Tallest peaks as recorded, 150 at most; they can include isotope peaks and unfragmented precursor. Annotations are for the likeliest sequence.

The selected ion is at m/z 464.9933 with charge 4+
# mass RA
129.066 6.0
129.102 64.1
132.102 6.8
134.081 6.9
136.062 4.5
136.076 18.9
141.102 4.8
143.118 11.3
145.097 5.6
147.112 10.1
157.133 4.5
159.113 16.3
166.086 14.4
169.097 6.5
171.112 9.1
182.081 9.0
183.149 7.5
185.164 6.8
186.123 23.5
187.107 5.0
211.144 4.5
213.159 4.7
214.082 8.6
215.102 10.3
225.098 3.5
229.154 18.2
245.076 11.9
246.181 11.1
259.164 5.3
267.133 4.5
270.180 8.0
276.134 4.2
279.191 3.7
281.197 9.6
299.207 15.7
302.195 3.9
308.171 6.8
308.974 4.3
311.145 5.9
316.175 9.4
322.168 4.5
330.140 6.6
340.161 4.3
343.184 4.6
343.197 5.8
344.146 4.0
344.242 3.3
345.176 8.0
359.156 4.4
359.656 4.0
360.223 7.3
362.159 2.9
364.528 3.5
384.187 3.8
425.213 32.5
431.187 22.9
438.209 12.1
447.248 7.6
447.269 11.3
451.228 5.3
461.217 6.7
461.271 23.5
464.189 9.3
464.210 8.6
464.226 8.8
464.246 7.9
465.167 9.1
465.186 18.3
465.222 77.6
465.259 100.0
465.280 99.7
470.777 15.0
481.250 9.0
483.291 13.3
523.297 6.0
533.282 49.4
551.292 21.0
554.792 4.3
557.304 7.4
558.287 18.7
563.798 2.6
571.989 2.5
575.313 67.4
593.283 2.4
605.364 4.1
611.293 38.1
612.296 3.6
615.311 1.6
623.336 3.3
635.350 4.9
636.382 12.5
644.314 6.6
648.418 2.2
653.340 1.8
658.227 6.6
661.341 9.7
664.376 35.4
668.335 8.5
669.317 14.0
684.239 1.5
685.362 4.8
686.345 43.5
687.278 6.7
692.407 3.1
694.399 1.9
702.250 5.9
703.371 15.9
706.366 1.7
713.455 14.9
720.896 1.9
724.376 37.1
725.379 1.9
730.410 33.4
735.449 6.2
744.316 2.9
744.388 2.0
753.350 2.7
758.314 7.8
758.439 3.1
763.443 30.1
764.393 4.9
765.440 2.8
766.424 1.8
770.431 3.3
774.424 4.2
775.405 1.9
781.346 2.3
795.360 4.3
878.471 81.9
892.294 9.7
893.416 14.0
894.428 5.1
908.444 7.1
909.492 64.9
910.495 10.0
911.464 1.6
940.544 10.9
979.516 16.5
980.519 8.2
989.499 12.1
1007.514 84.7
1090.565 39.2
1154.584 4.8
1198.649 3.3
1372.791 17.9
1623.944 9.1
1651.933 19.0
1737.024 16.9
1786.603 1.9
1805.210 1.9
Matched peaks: [(147.112, "y1 +K"), (246.181, "y2 +V"), (360.223, "y3 +N"), (461.271, "y4 +T"), (575.313, "y5 +N"), (703.371, "y6 +Q"), (438.209, "b4"), (551.292, "b5 +I"), (664.376, "b6 +I"), (763.443, "b7 +V"), (878.471, "b8 +D"), (1007.514, "b9 +E"), (1154.584, "b10 +F"), (129.102, "y1-H2O"), (229.154, "y2-NH3"), (343.197, "y3-NH3"), (557.304, "y5-H2O"), (558.287, "y5-NH3"), (685.362, "y6-H2O"), (686.345, "y6-NH3"), (343.184, "y6-H2O++"), (533.282, "b5-H2O"), (989.499, "b9-H2O"), (523.297, "a5"), (636.382, "a6"), (735.449, "a7"), (979.516, "a9"), (308.171, "int(GHI)"), (330.140, "int(NTN)"), (344.146, "int(VDE)"), (980.519, "a9 M+1")]
Assignment: DKGHIIVDEFQNTNVK
Probability correct: 99%
Modified residues: none
Chemical formula: C81H129N23O27
Matched intensity: 35%
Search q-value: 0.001
Protein: Glutathione reductase, mitochondrial (GSR, P00390)
Precursor neutral mass: 1855.944 Da

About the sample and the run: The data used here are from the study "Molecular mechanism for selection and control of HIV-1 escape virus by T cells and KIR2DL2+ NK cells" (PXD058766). Species listed for the study: Homo sapiens and Human immunodeficiency virus 1. Recorded for this sample: strain: CD4.221-C*12:02; material: B lymphoblastoid cells; treatment: HIV-1 NL4-3 infection; genotype: virus wild type; time: 3 days post infection; extract: HLA class I peptides (W6/32 immunoprecipitation); fraction: odd fraction pool. Digestion: none; peptides measured without protease treatment. Measurements were performed with Q Exactive HF as the instrument.